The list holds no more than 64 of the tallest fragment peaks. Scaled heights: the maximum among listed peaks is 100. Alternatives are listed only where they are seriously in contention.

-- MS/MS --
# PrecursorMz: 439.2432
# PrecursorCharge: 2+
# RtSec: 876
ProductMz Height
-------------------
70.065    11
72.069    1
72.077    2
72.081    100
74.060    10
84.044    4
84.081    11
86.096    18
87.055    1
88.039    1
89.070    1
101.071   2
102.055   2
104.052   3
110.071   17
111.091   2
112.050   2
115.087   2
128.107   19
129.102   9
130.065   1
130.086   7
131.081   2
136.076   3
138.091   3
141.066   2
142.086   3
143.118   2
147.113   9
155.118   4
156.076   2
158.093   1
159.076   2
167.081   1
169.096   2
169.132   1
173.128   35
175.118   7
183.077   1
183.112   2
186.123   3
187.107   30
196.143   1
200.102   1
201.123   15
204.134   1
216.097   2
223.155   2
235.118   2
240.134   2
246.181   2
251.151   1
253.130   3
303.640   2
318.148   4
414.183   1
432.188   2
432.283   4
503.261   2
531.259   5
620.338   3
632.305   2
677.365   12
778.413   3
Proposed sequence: VTGGMK(+58.01)VK 75%
Labelled peaks:
y1: 147.113
y2: 246.181
y3: 432.283
y5: 620.338
y6: 677.365
y7: 778.413
b2: 201.123
b6: 632.305
y1-H2O: 129.102
y1-NH3: 130.086
b2-H2O: 183.112
b3-H2O: 240.134
a2: 173.128
TG-CO internal: 131.081
TG-H2O internal: 141.066
TG internal: 159.076
TGG internal: 216.097
MK(+58.01) internal: 318.148
GGMK(+58.01) internal: 432.188
imm(V): 72.081
imm(T): 74.060
imm(K-NH3): 84.081
imm(M): 104.052

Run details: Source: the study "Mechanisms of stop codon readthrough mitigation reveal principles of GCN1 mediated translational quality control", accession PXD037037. The study's record names Caenorhabditis elegans and Homo sapiens. The proteins were cleaved with trypsin. The instrument was Q Exactive HF, and the fragmentation method was HCD.